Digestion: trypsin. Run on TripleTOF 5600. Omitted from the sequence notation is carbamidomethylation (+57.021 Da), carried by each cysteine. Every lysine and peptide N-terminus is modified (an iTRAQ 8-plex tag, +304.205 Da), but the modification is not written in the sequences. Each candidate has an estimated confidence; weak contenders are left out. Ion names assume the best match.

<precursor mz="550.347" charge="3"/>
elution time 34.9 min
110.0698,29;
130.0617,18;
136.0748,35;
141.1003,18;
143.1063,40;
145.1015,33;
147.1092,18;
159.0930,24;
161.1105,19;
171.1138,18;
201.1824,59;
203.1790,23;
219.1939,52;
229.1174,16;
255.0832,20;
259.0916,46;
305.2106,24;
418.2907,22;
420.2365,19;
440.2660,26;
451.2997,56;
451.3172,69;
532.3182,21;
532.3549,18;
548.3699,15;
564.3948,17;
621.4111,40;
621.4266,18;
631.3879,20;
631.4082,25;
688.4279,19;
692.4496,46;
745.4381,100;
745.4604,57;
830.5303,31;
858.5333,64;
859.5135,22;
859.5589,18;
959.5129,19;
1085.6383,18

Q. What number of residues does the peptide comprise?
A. The peptide has 11 residues.

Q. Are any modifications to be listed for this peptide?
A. No, there is none to report.

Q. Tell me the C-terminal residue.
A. Lysine, K.

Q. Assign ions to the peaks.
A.
intact tag: 305.21
b1: 418.29
y1: 451.32
b2: 532.35
y2: 564.39
y3: 621.43
b3: 631.41
b4: 688.43
y4: 692.45
b5: 745.46
a6: 830.53
b6: 858.53
b9: 1085.64

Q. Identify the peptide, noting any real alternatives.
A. {"INVGGLVAGIK": "99%"}